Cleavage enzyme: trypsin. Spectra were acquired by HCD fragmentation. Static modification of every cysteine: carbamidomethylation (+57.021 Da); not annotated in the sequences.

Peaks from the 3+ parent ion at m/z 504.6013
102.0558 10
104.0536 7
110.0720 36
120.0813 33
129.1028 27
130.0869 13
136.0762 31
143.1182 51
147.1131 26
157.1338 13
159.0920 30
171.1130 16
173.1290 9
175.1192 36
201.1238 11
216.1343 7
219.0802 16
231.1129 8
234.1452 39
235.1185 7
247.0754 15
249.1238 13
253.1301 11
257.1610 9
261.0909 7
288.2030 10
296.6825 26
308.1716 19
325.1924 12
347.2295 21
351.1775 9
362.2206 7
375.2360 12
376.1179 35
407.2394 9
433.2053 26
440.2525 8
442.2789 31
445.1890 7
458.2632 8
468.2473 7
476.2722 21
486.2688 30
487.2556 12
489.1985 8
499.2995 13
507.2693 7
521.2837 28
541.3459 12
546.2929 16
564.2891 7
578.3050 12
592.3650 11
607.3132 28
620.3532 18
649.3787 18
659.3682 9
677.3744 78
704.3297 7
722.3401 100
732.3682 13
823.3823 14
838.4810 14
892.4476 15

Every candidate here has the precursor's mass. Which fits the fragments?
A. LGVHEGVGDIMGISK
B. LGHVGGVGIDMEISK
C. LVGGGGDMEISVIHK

Answer: B (LGHVGGVGIDMEISK). A count of matched b and y ions gives 5 for A, 13 for B and 1 for C.

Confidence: 0.99
Assignments:
722.34 y6
677.37 b8
143.12 a2
234.15 y2
110.07 immonium H
376.12 DME internal
607.31 y5
521.28 b6
129.10 y1-H2O
147.11 y1
476.27 y4
347.23 y3
308.17 b3
620.35 b7
649.38 a8
171.11 b2
219.08 DM-CO internal
892.45 y8
247.08 DM internal
130.09 y1-NH3
487.26 y9-H2O 2+
201.12 IS internal
102.06 immonium E
407.24 b4
351.18 GHVG internal
659.37 b8-H2O
173.13 IS-CO internal
489.20 IDME internal
458.26 y4-H2O
104.05 immonium M
261.09 ME internal
704.33 y6-H2O
216.13 y2-H2O